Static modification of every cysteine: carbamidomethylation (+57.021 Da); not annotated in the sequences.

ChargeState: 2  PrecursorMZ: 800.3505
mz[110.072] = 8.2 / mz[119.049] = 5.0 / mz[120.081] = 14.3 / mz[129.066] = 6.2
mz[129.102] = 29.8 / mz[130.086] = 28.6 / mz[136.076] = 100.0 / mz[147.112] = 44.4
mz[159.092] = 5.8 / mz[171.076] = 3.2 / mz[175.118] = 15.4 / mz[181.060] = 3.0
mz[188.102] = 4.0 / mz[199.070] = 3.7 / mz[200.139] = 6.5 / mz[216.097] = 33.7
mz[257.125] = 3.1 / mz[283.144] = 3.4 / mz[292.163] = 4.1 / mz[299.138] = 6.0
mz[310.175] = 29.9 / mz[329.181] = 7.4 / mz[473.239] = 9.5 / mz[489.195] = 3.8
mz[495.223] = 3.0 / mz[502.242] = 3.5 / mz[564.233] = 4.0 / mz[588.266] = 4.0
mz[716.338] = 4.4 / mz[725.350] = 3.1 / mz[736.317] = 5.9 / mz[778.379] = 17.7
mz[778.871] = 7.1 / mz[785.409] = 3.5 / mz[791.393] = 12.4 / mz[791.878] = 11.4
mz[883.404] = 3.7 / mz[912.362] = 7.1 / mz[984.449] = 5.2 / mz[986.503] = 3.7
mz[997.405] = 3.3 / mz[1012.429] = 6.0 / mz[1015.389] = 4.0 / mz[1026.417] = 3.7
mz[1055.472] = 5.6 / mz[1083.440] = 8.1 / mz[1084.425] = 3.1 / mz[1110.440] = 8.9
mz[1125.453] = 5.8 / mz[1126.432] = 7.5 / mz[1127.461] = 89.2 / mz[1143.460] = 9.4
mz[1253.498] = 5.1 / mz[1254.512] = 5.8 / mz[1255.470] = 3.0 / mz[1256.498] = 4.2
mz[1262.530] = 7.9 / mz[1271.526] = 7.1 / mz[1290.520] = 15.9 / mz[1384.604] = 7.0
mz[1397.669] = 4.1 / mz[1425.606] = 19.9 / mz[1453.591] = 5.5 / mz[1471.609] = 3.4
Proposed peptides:
  TNLQQEFEDYYK with a sodium ion in place of a proton (+21.982 Da) (unlocalised) [90%]
Protein match: Ubiquitin-like protein, putative (PF3D7_0922100, Q8I2T2)
Protein positions: 1043-1054
Species: Plasmodium falciparum
Precursor neutral mass: 1598.686 Da
Identified fragments:
  120.081 immonium F
  129.102 y1-H2O
  130.086 y1-NH3
  136.076 immonium Y
  147.112 y1
  188.102 a2
  199.070 b2-NH3
  216.097 b2
  257.125 int QQ
  292.163 y2-H2O
  310.175 y2
  329.181 b3
  473.239 y3
  588.266 y4
  736.317 b6
  1012.429 b8
  1015.389 y7
  1110.440 b9-NH3
  1125.453 y8-H2O
  1126.432 y8-NH3
  1127.461 b9
  1143.460 y8
  1253.498 y9-H2O
  1254.512 y9-H2O iso1
  1262.530 a10
  1271.526 y9
  1290.520 b10
  1384.604 y10
  1453.591 b11

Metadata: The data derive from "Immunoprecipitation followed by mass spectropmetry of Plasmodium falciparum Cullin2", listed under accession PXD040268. The sample material stems from Plasmodium falciparum 3D7. Experimental condition: material: asexual blood-stage parasites (saponin-isolated); genotype: PfCullin-2-cDDHA knock-in (HA-tagged); treatment: bait PfCullin-2-HA; extract: anti-HA immunoprecipitate. Protease: trypsin. Precursors were fragmented using HCD; instrument: Q Exactive HF.